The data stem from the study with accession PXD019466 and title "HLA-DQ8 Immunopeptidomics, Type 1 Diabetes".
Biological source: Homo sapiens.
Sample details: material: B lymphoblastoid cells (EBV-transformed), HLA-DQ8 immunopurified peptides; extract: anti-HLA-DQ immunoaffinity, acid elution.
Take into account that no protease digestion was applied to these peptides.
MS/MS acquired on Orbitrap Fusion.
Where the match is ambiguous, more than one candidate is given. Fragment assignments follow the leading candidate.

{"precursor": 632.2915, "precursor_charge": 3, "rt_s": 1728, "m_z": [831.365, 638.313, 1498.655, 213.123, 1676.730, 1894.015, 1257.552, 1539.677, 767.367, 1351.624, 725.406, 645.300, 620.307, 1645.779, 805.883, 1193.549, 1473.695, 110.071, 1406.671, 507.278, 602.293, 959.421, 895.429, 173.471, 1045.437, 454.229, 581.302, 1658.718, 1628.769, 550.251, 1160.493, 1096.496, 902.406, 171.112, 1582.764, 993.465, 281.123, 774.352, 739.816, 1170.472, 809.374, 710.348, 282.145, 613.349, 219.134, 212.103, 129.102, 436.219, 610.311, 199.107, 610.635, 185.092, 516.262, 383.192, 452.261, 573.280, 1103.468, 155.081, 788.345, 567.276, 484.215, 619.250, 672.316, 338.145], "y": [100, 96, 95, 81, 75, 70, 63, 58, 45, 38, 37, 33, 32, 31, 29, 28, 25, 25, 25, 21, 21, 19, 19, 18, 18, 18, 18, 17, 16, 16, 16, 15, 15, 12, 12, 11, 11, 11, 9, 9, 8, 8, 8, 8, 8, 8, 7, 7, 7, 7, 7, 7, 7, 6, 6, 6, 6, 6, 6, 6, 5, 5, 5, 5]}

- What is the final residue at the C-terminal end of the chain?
  Proline, i.e. P.

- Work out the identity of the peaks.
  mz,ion
213.123,y(2) +PP
516.262,y(4) +RM[+15.9949]
645.300,y(5) +E
774.352,y(6) +E
831.365,y(7) +G
902.406,y(8) +A
959.421,y(9) +G
1103.468,y(11) +GS
1160.493,y(12) +G
1257.552,y(13) +P
185.092,b(2) +PS
282.145,b(3) +P
567.276,b(6) +PST
638.313,b(7) +A
993.465,b(12)
452.261,y(4)-CH4SO
581.302,y(5)-CH4SO
710.348,y(6)-CH4SO
767.367,y(7)-CH4SO
895.429,y(9)-CH4SO
1096.496,y(12)-CH4SO
1193.549,y(13)-CH4SO
1498.655,y(16)-H2O
620.307,b(7)-H2O
155.081,internal-PG
212.103,internal-PGG
383.192,internal-PPST
454.229,internal-PPSTA

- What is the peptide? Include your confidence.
  PSPPSTAPGGSGAGEERM[+15.9949]PP - confident